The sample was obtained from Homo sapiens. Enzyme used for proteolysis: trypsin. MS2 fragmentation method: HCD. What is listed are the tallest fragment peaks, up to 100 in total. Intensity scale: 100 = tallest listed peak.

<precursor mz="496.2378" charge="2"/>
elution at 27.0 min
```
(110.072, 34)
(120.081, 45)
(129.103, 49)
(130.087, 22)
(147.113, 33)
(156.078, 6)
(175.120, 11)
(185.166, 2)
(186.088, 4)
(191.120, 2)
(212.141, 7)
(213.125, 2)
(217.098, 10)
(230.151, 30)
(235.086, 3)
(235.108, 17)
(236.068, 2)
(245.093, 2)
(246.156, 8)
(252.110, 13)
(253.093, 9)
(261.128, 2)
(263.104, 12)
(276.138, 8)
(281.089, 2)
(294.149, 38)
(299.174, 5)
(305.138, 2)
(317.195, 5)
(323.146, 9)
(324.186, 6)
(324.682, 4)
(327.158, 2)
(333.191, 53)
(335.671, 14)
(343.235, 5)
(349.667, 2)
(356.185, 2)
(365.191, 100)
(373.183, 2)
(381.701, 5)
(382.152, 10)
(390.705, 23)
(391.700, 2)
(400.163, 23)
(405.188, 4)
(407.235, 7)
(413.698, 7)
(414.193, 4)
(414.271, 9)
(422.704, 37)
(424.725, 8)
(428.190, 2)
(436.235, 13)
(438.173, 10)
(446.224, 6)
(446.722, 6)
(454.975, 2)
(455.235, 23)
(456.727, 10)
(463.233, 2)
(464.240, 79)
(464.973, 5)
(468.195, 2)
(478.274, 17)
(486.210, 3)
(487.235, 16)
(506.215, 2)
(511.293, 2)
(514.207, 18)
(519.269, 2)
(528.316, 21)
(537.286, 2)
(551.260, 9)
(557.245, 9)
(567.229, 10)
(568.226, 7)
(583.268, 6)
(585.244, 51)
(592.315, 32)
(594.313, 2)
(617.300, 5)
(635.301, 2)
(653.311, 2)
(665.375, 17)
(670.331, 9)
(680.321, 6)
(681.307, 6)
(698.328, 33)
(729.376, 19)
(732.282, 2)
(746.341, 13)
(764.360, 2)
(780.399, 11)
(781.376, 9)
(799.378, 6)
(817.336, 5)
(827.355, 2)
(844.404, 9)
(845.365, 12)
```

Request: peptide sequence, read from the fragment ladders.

Precursor m/z 496.2378 at 2+ works out to 990.461 Da neutral mass.

y series | from C-terminus | start H2O + H+ (19.018):
y1 147.113: +128.095 = K
y2 294.149: +147.036 = M(+15.99)
y3 407.235: +113.086 = L/I
y4 478.274: +71.039 = A
y5 592.315: +114.041 = N
y6 729.376: +137.061 = H
y7 844.404: +115.028 = D
MH+ minus the last y ion: 147.06 = F

b series from the N-terminal end, starting value H+ (1.007):
b2 263.104: +262.097 = tentatively D + F, or M + M, order unknown
b3 400.163: +137.059 = H
b4 514.207: +114.044 = N
b5 585.244: +71.037 = A
b6 698.328: +113.084 = L/I
b7 845.365: +147.037 = M(+15.99)
MH+ minus water minus the last b ion: 128.09 = K

The matching peptide is FDHNAIM[Oxidation]K; 990.459 Da is its calculated mass. These steps cannot tell L from I.

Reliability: confident, 99%
Assignments: H immonium (110.072), F immonium (120.081), y1-H2O (129.103), y1-NH3 (130.087), y1 (147.113), int NA (186.088), y2-CH4SO (230.151), a2 (235.108), b2-H2O (245.093), int HN (252.110), int DH (253.093), int IM[Oxidation] (261.128), b2 (263.104), y2-H2O (276.138), y2 (294.149), int NAI (299.174), int HNA (323.146), y6-CH4SO++ (333.191), y3-CH4SO (343.235), b6++ (349.667), y6++ (365.191), b3-H2O (382.152), y7-CH4SO++ (390.705), b3 (400.163), y3 (407.235), y7-H2O++ (413.698), y7-NH3++ (414.193), y4-CH4SO (414.271), y7++ (422.704), int HNAI (436.235), int DHNA (438.173), p-CH4SO++ (464.240), y4 (478.274), a4 (486.210), p-H2O++ (487.235), b4 (514.207), y5-CH4SO (528.316), b5-H2O (567.229), b5 (585.244), y5 (592.315), y6-CH4SO (665.375), a6 (670.331), b6-H2O (680.321), b6-NH3 (681.307), b6 (698.328), y6 (729.376), y7-CH4SO (780.399), b7-H2O (827.355), y7 (844.404), b7 (845.365)